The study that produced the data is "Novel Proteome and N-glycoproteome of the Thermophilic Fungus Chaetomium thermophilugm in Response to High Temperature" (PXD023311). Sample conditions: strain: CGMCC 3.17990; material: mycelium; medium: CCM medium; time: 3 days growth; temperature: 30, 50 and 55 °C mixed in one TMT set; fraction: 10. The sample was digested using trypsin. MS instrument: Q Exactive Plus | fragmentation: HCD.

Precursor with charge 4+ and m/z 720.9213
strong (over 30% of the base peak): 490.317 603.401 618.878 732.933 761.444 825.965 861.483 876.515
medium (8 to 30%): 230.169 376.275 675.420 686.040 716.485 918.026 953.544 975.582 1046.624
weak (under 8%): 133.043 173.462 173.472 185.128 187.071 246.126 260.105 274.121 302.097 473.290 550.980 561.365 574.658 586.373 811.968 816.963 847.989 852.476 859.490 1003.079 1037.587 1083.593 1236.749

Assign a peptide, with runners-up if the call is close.
[TMT6plex]-RPLVIIAEDIDGEALAVC[Carbamidomethyl]ILNK[TMT6plex]
Conf.: 0.99

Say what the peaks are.
376.28 (y1+), 490.32 (y2+), 603.40 (y3+), 716.49 (y4+), 876.52 (y5+), 975.58 (y6+), 1046.62 (y7+), 561.37 (b8++), 1236.75 (b9+), 618.88 (b9++), 675.42 (b10++), 732.93 (b11++), 761.44 (b12++), 825.97 (b13++), 861.48 (b14++), 918.03 (b15++), 953.54 (b16++), 1003.08 (b17++), 473.29 (y2-NH3+), 586.37 (y3-NH3+), 859.49 (y5-NH3+), 816.96 (b13-H2O++), 852.48 (b14-H2O++), 185.13 (internal IA), 187.07 (internal GE), 246.13 (internal C[Carbamidomethyl]I-CO), 260.11 (internal VC[Carbamidomethyl]), 274.12 (internal C[Carbamidomethyl]I), 302.10 (internal DGE), 133.04 (imm(C(cam))), 230.17 (tag ion)

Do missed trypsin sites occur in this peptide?
No missed sites.

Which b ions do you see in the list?
b8, b9, b10, b11, b12, b13, b14, b15, b16 and b17.

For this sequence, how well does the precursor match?
Compared with the calculated m/z (720.9213), the error amounts to 0.0 ppm.

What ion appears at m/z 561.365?
Peak m/z 561.365 -> b8++: the first 8 residues (RPLVIIAE), charge 2+.